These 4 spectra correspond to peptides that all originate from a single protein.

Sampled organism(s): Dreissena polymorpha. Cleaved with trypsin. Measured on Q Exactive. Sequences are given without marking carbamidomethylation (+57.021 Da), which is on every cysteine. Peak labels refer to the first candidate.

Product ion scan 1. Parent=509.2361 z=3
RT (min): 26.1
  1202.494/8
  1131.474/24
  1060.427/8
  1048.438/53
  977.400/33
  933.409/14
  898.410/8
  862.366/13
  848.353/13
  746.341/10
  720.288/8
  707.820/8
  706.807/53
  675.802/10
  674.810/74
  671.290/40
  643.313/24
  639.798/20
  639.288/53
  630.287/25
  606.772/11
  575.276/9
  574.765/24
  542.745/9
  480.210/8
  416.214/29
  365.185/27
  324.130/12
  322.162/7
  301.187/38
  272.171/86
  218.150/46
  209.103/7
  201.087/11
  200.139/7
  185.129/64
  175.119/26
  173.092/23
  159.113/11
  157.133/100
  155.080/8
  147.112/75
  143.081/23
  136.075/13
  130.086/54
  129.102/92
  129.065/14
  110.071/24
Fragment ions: {"a2": 157.133, "y1-18": 129.102, "y1": 147.112, "y12-64^2": 674.810, "b2": 185.129, "y1-17": 130.086, "y12^2": 706.807, "y11-64^2": 639.288, "y2": 218.150, "y11^2": 671.290, "y3-64": 301.187, "y4-64": 416.214, "y3": 365.185, "y10^2": 606.772, "y9^2": 542.745, "y4": 480.210, "y7": 898.410, "y2-18": 200.139}
Candidate peptides:
  LAEQGERFDDM(+15.99)AK	very strong

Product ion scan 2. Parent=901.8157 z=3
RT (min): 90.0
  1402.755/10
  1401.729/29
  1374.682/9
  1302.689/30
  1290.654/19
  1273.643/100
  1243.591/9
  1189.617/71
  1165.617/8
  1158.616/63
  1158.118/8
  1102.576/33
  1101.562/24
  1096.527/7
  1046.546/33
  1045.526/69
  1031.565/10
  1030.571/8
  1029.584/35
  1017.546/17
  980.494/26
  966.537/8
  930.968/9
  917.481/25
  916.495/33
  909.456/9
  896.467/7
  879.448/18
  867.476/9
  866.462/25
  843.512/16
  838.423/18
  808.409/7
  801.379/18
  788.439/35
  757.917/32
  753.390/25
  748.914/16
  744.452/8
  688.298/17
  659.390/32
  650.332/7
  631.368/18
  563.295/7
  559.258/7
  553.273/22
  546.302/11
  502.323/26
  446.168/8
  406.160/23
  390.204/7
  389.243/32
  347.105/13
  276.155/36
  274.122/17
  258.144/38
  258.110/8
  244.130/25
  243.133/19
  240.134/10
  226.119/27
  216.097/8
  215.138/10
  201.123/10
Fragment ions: {"b10": 1273.643, "y10": 1189.617, "b8": 1045.526, "b9": 1158.616, "y2-18": 258.144, "y2": 276.155, "b6": 788.439, "y9": 1029.584, "b7": 916.495, "y3": 389.243, "b12^2": 757.917, "b5": 659.390, "y11": 1302.689, "b11": 1401.729, "y4": 502.323, "b16^2": 980.494, "int DK": 244.130, "b18^2": 1101.562, "int EI": 243.133, "y5": 631.368, "int IC": 274.122, "b12-18^2": 748.914, "y7": 843.512, "int CGE": 347.105, "b4": 546.302, "int EI-28": 215.138, "b15^2": 930.968, "y6": 744.452, "int EQ": 258.110, "int CGEV": 446.168, "b19^2": 1158.118}
Candidate peptides:
  FREIIEQELDKICGEVLELLEK	very strong

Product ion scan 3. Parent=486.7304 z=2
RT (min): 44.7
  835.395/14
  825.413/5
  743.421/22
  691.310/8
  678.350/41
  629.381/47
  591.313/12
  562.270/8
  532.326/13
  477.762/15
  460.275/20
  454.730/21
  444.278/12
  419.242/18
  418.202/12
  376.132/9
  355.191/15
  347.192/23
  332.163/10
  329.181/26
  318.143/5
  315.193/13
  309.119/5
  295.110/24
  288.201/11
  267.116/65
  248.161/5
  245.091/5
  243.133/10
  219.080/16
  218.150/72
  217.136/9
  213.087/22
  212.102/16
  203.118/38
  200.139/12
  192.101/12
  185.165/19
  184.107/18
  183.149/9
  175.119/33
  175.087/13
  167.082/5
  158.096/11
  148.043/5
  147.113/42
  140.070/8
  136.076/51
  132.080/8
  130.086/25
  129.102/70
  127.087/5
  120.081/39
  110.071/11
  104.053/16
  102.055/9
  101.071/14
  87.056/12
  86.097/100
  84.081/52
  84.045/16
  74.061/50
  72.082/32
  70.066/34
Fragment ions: {"imm(L/I)": 86.097, "y2": 218.150, "y1-18": 129.102, "a2": 267.116, "imm(K-17)": 84.081, "y1": 147.113, "y6": 678.350, "imm(F)": 120.081, "y3-18": 329.181, "y1-17": 130.086, "b2": 295.110, "y3": 347.192, "precursor-64^2": 454.730, "y4": 460.275, "imm(E-18)": 84.045, "imm(M)": 104.053, "y5": 591.313, "y2-18": 200.139, "int SMI": 332.163, "imm(E)": 102.055, "b6-64": 691.310, "b5-64": 562.270, "y7": 825.413, "b3-64": 318.143}
Candidate peptides:
  M(+15.99)FSMIEAK	very strong
Probably co-isolated: QTNPLMIR, 2+, precursor 486.77. Ions: y1 175.119, y2 288.201, y3 419.242, y4 532.326, y5 629.381, y6 743.421

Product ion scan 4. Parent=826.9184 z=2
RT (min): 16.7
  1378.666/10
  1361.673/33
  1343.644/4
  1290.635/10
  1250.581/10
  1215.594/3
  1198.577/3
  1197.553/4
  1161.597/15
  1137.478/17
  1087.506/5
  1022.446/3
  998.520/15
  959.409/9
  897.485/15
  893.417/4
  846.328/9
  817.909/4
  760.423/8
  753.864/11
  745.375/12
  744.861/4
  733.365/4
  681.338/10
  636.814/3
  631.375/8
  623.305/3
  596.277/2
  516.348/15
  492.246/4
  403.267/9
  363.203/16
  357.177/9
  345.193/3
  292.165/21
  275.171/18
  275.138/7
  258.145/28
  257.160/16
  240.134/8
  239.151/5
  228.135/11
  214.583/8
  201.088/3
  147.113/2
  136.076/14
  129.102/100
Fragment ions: {"y1-18": 129.102, "y11": 1361.673, "y2-17": 258.145, "b2": 292.165, "y2": 275.171, "b9": 1137.478, "b3": 363.203, "y2-18": 257.160, "y4": 516.348, "y8": 998.520, "y9": 1161.597, "y7": 897.485, "imm(Y)": 136.076, "y12^2": 745.375, "b12^2": 753.864, "y10": 1290.635, "b11": 1378.666, "b10": 1250.581, "y11^2": 681.338, "y3": 403.267, "y5": 631.375, "y6": 760.423, "b2-17": 275.138, "b7": 893.417, "b4": 492.246, "b12-18^2": 744.861, "y11-18": 1343.644, "precursor-18^2": 817.909, "b8": 1022.446, "int AE": 201.088, "y10-18^2": 636.814, "b3-18": 345.193, "y1": 147.113}
Candidate peptides:
  YKAEYTHEDLKQK	very strong

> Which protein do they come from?
14-3-3 domain-containing protein (DPMN_189858, A0A9D4IB75).

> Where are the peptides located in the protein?
LAEQGERFDDMAK (13-25), MFSMIEAK (67-74), FREIIEQELDKICGEVLELLEK (89-110), YKAEYTHEDLKQK (135-147).

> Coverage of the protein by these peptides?
Coverage by residue: 56 of 248 (23%).